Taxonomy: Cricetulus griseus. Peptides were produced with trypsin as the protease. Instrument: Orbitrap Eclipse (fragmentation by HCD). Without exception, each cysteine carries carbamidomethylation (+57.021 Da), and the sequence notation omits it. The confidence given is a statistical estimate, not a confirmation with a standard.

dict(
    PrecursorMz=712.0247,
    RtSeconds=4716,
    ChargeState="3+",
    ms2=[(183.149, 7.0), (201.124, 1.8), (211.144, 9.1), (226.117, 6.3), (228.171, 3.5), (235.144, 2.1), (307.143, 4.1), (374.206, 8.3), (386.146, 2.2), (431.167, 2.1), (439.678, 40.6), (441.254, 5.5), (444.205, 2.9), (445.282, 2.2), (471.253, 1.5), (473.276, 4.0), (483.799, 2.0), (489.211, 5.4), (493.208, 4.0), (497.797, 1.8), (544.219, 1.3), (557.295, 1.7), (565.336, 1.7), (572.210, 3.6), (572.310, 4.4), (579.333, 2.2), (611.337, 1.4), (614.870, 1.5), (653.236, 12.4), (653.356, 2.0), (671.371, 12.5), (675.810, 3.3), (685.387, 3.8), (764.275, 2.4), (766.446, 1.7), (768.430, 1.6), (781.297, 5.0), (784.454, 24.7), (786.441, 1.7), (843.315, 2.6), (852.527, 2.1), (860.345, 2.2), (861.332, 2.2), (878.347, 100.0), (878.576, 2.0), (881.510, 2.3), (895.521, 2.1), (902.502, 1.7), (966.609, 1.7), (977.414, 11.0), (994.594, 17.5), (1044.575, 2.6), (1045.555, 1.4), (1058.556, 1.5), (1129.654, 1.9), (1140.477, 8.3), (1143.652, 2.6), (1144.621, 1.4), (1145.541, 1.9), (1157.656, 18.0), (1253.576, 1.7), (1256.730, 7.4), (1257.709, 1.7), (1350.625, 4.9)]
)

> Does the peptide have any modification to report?
No modification to report.

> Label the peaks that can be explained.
[(307.143, "y2 +CK"), (493.208, "y4 +GE"), (653.236, "y5 +C"), (781.297, "y6 +Q"), (878.347, "y7 +P"), (439.678, "y7²⁺"), (977.414, "y8 +V"), (489.211, "y8²⁺"), (1140.477, "y9 +Y"), (1253.576, "y10 +L"), (1350.625, "y11 +P"), (675.810, "y11²⁺"), (228.171, "b2 +VK"), (471.253, "b5 +AGD"), (572.310, "b6 +T"), (671.371, "b7 +V"), (784.454, "b8 +I"), (881.510, "b9 +P"), (441.254, "b9²⁺"), (994.594, "b10 +L"), (497.797, "b10²⁺"), (1157.656, "b11 +Y"), (579.333, "b11²⁺"), (1256.730, "b12 +V"), (764.275, "y6-NH3"), (860.345, "y7-H2O"), (861.332, "y7-NH3"), (431.167, "y7-NH3²⁺"), (211.144, "b2-NH3"), (653.356, "b7-H2O"), (766.446, "b8-H2O"), (1129.654, "a11"), (201.124, "int. TV"), (226.117, "int. PQ"), (374.206, "int. PLY"), (386.146, "int. PQC"), (473.276, "int. PLYV"), (572.210, "int. PQCGE")]

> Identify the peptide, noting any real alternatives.
VKAGDTVIPLYVPQCGECK [0.99]

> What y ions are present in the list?
y2, y4, y5, y6, y7, y8, y9, y10 and y11.